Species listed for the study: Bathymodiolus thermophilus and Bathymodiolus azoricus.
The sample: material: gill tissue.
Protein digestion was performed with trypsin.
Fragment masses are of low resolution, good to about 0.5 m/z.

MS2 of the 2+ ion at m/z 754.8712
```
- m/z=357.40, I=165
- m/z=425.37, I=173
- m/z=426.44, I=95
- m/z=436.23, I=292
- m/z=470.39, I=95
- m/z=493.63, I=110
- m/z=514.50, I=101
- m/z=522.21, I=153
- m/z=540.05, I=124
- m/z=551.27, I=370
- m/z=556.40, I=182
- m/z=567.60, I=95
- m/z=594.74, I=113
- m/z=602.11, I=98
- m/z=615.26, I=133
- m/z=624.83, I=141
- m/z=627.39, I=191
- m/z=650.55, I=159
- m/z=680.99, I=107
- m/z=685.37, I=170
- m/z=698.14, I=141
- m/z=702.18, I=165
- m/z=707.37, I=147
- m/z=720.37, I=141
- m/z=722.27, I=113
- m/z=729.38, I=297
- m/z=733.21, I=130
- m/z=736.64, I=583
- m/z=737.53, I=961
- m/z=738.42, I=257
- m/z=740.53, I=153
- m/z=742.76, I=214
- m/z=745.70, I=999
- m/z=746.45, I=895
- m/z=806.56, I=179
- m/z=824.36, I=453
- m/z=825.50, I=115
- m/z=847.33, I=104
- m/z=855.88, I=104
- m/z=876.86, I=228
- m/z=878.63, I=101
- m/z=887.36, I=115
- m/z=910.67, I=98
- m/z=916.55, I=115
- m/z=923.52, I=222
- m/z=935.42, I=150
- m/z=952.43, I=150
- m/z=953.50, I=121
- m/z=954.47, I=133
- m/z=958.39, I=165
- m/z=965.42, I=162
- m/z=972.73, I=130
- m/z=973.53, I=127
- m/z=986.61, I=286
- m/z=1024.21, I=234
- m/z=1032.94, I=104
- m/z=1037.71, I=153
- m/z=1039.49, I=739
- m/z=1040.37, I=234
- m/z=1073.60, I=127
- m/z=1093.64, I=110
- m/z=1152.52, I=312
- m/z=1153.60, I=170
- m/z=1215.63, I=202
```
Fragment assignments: [(436.23, "y3 +NFR"), (551.27, "y4 +D"), (737.53, "y6 +SV"), (824.36, "y7 +S"), (952.43, "y8 +Q"), (1039.49, "y9 +S"), (1152.52, "y10 +I"), (470.39, "b4"), (685.37, "b6 +SQ"), (958.39, "b9 +SSV"), (1073.60, "b10 +D"), (720.37, "y6-NH3"), (935.42, "y8-NH3"), (745.70, "precursor-H2O++"), (738.42, "y6 M+1"), (825.50, "y7 M+1"), (1040.37, "y9 M+1"), (1153.60, "y10 M+1")]
Proposed peptide: QDIISQSSVDNFR, 99%
Mods: none
Bond coverage: 7 of 12
Measured neutral mass: 1507.728 Da